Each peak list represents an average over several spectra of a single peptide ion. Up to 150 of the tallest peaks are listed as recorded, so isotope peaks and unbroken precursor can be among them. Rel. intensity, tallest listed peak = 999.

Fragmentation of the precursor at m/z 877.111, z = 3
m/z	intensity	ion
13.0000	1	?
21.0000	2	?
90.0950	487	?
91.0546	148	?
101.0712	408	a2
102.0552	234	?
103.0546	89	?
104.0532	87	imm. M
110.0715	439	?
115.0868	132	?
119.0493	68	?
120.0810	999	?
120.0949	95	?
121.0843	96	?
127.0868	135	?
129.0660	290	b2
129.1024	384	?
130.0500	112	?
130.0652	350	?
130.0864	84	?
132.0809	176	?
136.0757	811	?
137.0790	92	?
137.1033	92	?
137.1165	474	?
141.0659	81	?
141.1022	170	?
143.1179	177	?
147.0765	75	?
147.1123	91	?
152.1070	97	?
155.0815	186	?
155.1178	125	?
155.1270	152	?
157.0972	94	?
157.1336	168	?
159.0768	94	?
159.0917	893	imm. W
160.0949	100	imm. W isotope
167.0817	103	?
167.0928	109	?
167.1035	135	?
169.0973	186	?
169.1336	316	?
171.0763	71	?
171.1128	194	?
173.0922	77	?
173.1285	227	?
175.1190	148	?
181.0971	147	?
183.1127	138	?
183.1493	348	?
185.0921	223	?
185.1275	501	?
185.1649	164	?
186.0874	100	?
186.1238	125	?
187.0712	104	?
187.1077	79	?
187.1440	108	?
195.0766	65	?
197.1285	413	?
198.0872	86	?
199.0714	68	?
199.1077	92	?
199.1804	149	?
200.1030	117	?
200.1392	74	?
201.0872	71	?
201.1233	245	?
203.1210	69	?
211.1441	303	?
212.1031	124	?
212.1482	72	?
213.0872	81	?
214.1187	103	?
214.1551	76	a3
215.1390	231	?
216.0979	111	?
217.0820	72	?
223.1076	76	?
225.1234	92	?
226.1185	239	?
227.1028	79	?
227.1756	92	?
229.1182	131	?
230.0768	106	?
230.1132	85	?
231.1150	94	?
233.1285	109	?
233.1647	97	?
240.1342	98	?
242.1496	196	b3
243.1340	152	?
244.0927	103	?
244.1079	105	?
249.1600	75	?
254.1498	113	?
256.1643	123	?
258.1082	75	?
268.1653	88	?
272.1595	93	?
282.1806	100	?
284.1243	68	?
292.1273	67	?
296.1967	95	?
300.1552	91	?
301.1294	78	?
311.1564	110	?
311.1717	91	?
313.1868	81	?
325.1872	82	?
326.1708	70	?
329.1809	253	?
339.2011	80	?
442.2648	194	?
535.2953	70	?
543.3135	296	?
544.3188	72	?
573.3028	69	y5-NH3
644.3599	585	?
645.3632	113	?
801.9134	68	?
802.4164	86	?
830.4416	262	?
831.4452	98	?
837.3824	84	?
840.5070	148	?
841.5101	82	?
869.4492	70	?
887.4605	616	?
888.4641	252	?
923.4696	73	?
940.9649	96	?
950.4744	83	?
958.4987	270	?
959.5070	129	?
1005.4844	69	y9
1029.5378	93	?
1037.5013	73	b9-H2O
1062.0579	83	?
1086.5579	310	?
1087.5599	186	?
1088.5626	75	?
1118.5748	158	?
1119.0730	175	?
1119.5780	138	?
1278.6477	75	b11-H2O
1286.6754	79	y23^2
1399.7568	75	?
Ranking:
- GAINWDLM(cam)PQISIGAAGWTTLGSR(cam) (low, 45%)
- FGIGGSNLQGAQRWAQTNTPVRDR (very low, 15%)
- (cam)-GAINWDLMPQISIGAAGWTTLGSR(cam) (very low, 5%)
- GAINWD(cam)LMPQISIGAAGWTTLGSR(cam) (very low, 5%)
- something else (very low, 30%)

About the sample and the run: Species of origin: Escherichia coli. Fragmentation was done with HCD.